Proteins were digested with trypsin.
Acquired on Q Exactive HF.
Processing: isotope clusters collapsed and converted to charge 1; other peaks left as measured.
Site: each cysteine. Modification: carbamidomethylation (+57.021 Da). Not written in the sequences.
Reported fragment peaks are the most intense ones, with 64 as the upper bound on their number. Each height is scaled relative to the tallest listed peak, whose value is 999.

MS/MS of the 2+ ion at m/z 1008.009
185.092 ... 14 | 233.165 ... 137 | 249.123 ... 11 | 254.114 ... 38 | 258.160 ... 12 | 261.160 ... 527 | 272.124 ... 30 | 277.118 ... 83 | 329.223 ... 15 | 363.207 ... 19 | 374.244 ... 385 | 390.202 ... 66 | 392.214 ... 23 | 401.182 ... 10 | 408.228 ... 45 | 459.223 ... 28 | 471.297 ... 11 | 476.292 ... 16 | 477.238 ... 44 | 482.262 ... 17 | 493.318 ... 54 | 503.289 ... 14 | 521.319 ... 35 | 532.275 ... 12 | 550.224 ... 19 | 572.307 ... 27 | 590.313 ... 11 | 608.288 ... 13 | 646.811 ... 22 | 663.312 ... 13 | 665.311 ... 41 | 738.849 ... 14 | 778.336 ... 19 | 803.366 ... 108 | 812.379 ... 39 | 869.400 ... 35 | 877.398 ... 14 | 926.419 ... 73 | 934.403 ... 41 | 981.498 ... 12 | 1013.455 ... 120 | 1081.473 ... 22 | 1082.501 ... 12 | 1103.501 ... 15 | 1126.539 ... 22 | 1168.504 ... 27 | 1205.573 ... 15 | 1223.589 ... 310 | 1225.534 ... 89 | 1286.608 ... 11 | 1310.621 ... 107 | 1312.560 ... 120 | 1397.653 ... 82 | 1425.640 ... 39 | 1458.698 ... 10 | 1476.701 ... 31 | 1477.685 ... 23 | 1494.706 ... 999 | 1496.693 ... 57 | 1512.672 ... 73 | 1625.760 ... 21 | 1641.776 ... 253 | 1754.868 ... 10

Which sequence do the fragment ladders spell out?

The precursor m/z of 1008.009 at charge 2+ translates to a neutral mass of 2014.003 Da.

y ions: C-terminus first, starting mass water plus a proton (19.018):
y? 392.214: +373.196 = a gap, not read here
y? 608.288: +216.074 = a gap that fits D + T, or E + S (order open)
y? 665.311: +57.023 = G
y? 812.379: +147.068 = F
y? 869.400: +57.021 = G
y? 926.419: +57.019 = G
y? 1013.455: +87.036 = S
y? 1126.539: +113.084 = L/I
y? 1223.589: +97.050 = P
y? 1310.621: +87.032 = S
y? 1397.653: +87.032 = S
y? 1494.706: +97.053 = P
y? 1641.776: +147.070 = F
y? 1754.868: +113.092 = L/I
The whole peptide (MH+) lies 260.14 above the last y ion, matching a gap that fits F + L/I (order open)

The b series goes from the N-terminus, and its starting value is a proton (1.007):
b2 261.160: +260.153 = a gap that fits F + L/I (order open)
b3 374.244: +113.084 = L/I

Reading, N- to C-terminus: (260.153 Da)LFPSSPLSGGFG(216.074 Da)(373.196 Da) (unresolved stretches are given as masses). Mass does not tell L from I, so L stands for either.

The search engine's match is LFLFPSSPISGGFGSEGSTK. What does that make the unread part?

260.153 = LF (calculated 260.152)
216.074 = SE (calculated 216.075)
373.196 = GSTK (calculated 373.196)
The whole peptide comes to 2014.005 Da, against 2014.003 measured.

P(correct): 0.99
Annotation: 185.092 is int(PS), 233.165 is a2, 254.114 is int(PSS-H2O), 261.160 is b2, 272.124 is int(PSS), 374.244 is b3, 392.214 is y4, 408.228 is int(FLF), 482.262 is int(PSSPI), 608.288 is y6, 646.811 is y14-H2O²⁺, 665.311 is y7, 738.849 is y16-H2O²⁺, 812.379 is y8, 869.400 is y9, 926.419 is y10, 1013.455 is y11, 1126.539 is y12, 1205.573 is y13-H2O, 1223.589 is y13, 1310.621 is y14, 1397.653 is y15, 1476.701 is y16-H2O, 1477.685 is y16-NH3, 1494.706 is y16, 1641.776 is y17, 1754.868 is y18